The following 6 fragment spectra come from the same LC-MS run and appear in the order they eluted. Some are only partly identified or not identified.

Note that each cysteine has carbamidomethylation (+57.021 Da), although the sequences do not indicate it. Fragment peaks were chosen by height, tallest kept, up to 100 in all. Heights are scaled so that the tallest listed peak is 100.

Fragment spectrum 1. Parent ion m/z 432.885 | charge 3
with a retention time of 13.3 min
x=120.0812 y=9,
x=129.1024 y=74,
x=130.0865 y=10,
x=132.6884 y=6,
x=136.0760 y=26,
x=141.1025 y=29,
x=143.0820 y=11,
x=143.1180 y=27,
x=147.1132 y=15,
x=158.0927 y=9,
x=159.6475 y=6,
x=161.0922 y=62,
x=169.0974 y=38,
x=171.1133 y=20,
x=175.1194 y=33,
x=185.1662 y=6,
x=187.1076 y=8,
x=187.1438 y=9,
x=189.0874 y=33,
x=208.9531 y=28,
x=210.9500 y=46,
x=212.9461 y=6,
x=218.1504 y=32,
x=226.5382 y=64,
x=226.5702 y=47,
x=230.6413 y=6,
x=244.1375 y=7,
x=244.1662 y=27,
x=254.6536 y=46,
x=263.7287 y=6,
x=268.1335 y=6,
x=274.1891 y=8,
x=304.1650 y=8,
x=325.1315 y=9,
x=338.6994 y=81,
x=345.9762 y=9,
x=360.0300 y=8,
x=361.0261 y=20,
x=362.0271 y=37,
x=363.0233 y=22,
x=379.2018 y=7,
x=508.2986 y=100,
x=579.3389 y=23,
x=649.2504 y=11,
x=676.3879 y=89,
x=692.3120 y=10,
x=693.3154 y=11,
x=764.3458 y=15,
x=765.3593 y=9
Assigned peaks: none made
Suggested sequence: no peptide assigned

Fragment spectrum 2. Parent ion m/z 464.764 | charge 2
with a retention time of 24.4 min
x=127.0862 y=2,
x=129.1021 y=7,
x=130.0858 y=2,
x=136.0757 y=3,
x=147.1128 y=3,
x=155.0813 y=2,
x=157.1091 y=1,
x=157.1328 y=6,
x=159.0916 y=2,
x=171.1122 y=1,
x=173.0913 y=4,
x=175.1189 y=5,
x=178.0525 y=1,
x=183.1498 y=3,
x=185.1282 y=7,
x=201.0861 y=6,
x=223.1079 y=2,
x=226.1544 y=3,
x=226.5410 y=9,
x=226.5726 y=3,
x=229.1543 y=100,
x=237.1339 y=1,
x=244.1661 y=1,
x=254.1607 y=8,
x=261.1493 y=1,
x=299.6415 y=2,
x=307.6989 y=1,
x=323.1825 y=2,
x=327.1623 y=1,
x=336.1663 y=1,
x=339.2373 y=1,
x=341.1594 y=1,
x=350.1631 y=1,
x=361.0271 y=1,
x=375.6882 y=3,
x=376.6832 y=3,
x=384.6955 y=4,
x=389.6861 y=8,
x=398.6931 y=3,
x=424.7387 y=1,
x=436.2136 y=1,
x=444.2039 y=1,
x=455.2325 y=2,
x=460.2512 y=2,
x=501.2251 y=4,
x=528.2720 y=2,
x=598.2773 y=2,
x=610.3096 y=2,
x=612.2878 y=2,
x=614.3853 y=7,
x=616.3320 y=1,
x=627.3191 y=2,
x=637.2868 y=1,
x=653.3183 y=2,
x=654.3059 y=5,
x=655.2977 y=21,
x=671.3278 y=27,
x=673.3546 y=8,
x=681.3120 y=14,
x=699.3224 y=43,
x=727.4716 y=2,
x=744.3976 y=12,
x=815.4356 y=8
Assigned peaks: 744.3976 = y8, 815.4356 = y9, 185.1282 = b2, 157.1328 = a2, 175.1189 = y1, 460.2512 = y4, 157.1091 = y1-18
Suggested sequence: IAAGGVGVER 90%
PTMs: none | Matched intensity: 10%

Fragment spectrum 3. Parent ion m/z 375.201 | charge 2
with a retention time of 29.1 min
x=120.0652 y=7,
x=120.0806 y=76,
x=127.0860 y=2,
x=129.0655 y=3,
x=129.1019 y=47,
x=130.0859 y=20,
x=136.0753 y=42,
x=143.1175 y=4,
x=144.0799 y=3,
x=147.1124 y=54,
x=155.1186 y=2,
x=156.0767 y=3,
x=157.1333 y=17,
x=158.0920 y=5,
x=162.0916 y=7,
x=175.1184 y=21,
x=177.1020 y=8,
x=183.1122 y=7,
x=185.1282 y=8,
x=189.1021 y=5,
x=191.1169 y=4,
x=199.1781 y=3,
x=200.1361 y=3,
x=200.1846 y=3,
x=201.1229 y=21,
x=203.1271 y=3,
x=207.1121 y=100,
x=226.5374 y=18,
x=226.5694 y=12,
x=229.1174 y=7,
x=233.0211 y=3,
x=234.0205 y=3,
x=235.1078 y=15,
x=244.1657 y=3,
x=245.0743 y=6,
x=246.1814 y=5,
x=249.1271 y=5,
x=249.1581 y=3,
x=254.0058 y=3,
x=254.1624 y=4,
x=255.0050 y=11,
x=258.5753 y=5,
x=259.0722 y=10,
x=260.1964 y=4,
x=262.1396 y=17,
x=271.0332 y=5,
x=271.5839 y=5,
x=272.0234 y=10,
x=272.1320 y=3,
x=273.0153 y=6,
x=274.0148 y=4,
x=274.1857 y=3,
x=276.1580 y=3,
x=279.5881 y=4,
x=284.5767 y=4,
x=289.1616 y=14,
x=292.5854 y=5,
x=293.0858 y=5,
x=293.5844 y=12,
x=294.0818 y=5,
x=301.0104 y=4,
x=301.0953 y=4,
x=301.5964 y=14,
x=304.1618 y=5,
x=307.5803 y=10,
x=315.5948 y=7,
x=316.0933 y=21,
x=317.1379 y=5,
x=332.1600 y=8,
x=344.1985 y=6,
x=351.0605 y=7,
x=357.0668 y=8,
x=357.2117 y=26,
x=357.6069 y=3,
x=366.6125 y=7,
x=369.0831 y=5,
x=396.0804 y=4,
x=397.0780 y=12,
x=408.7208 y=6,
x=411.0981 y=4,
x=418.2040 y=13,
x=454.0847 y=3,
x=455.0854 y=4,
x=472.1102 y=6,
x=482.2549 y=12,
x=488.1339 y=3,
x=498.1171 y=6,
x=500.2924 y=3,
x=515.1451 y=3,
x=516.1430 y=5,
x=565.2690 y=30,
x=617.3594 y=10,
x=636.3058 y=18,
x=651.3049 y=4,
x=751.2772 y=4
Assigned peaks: 120.0806 = immonium F, 565.2690 = y5, 175.1184 = y1, 636.3058 = y6, 157.1333 = a2, 289.1616 = y3, 418.2040 = y4, 185.1282 = b2, 158.0920 = y1-17, 272.1320 = y3-17
Suggested sequence: LAFEGGR 70%

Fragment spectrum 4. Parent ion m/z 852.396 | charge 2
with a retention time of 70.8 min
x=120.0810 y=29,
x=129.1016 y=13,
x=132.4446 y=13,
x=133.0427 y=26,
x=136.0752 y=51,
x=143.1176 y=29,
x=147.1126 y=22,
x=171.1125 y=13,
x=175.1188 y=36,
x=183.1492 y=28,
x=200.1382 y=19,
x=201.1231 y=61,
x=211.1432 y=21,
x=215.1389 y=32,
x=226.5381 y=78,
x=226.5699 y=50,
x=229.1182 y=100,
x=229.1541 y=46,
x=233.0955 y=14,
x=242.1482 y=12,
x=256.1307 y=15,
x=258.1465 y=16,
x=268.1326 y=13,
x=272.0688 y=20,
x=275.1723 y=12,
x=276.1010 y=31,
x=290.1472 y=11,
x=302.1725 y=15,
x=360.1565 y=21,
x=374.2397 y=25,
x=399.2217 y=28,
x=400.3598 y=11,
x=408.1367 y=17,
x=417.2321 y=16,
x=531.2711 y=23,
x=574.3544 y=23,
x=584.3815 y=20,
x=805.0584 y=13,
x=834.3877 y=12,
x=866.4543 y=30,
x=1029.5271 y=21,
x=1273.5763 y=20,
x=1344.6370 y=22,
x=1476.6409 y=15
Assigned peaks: 229.1182 = b2, 201.1231 = a2, 136.0752 = immonium Y, 866.4543 = y7, 374.2397 = y3, 574.3544 = y5, 1344.6370 = y11, 147.1126 = y1, 1029.5271 = y8, 360.1565 = b3, 1273.5763 = y10, 408.1367 = DEY internal, 258.1465 = y2-17, 129.1016 = y1-18, 275.1723 = y2
Suggested sequence: VEMADEYYESIVQK 99%
PTMs: none | Matched intensity: 40%

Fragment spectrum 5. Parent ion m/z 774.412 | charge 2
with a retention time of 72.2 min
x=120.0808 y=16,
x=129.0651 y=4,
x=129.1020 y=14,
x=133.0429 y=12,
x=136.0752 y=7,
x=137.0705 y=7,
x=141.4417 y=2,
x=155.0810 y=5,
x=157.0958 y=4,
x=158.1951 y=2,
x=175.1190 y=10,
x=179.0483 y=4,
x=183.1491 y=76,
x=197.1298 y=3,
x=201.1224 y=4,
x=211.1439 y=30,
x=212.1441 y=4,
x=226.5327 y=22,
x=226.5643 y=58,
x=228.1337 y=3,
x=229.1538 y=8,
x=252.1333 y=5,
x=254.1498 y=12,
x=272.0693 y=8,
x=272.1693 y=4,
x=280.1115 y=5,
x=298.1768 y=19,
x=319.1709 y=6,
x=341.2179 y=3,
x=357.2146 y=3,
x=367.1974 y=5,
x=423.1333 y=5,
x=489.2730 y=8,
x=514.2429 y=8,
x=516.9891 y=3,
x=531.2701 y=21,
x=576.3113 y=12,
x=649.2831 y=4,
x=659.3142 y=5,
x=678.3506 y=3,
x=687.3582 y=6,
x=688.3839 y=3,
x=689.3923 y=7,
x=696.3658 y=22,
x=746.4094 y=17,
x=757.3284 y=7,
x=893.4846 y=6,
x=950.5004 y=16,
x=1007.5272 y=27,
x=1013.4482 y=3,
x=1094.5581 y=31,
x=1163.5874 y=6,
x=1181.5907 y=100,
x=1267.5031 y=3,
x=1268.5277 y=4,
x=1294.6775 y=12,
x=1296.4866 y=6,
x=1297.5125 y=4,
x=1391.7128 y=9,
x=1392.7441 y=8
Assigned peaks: none made
Suggested sequence: unassigned

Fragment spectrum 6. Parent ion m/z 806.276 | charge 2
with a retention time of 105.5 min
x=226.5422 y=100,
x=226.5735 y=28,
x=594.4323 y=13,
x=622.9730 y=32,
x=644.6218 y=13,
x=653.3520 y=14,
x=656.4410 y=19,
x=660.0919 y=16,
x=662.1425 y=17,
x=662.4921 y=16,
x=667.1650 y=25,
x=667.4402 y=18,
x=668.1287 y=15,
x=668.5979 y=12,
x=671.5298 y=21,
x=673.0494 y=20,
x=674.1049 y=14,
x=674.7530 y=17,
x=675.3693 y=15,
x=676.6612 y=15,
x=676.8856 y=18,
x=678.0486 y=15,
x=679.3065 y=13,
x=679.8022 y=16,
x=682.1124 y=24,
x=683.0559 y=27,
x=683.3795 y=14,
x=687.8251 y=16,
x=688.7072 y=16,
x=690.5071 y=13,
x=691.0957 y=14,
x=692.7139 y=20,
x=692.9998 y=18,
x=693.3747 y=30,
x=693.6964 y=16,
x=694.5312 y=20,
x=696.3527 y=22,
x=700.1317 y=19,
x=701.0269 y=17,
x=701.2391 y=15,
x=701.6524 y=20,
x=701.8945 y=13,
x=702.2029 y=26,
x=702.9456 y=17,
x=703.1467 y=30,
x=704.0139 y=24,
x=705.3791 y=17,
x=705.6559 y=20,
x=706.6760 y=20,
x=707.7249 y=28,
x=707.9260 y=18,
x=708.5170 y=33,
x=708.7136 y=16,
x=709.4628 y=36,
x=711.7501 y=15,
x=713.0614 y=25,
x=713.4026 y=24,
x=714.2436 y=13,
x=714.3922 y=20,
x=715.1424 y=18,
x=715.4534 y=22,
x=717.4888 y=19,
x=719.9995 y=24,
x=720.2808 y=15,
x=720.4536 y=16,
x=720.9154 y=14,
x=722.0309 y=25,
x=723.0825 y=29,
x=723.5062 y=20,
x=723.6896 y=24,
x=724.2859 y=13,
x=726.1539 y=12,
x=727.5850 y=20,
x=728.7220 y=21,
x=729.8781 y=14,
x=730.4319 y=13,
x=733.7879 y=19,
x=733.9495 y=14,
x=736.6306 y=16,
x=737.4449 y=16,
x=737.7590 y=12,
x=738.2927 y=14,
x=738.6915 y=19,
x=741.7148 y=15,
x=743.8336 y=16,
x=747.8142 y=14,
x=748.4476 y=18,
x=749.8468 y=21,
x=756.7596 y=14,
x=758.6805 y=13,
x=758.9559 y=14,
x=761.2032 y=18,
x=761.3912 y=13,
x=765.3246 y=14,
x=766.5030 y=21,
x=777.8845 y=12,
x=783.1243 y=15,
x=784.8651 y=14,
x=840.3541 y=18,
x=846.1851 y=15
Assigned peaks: none made
Suggested sequence: not identified

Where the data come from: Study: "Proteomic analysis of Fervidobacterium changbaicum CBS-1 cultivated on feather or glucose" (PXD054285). The sample originates from Fervidobacterium changbaicum. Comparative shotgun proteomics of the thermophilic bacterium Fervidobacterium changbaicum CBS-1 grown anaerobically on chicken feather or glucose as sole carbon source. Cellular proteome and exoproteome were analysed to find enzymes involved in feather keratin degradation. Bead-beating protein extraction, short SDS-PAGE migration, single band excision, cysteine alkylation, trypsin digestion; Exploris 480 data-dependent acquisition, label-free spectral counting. The sample: strain: CBS-1; genome: CP026721. Protease for the digest: trypsin. The spectra were recorded on Orbitrap Exploris 480.